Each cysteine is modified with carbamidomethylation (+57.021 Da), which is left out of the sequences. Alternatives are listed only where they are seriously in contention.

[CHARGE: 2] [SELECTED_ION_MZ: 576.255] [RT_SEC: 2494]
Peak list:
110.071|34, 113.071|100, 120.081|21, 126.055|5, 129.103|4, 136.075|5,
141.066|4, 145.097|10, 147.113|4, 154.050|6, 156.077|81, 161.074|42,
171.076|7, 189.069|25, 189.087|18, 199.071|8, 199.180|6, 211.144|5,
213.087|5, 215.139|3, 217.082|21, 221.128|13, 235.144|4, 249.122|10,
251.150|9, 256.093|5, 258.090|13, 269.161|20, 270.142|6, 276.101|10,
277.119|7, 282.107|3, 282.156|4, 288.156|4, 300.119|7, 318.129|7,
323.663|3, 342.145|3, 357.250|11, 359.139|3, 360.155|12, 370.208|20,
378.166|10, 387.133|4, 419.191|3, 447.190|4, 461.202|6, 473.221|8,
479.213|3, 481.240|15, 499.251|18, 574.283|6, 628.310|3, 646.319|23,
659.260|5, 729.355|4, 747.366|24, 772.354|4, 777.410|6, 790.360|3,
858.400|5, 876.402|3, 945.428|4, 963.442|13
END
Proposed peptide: GMSETFETLH
Chance of being right: 0.99
Close rivals: none
PTMs: none
Theoretical neutral mass: 1150.4965 Da
Matched intensity: 68%
Bond coverage: 8 of 9
Protein match: Protein canopy homolog 3 (CNPY3, Q9BT09)
Residues: 125-134
Species: Homo sapiens
Neutral mass: 1150.495 Da
Annotation: 156.077 -> y1; 161.074 -> a2; 110.071 -> imm. H; 189.069 -> b2; 747.366 -> y6; 646.319 -> y5; 120.081 -> imm. F; 217.082 -> int SE; 370.208 -> y3; 269.161 -> y2; 499.251 -> y4; 189.087 -> int SE-28; 481.240 -> y4-18; 258.090 -> b3-18; 963.442 -> y8; 221.128 -> int TF-28; 360.155 -> int ETF-18; 249.122 -> int TF; 276.101 -> b3; 378.166 -> int ETF; 251.150 -> y2-18; 473.221 -> y8-18^2; 199.071 -> int SE-18; 300.119 -> int SET-18; 318.129 -> int SET; 277.119 -> int FE; 858.400 -> y7-18; 945.428 -> y8-18; 729.355 -> y6-18; 387.133 -> b4-18; 215.139 -> int TL; 323.663 -> y5^2; 628.310 -> y5-18; 479.213 -> int TFET; 876.402 -> y7

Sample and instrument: Organism(s): Homo sapiens. How were the ions fragmented? By HCD.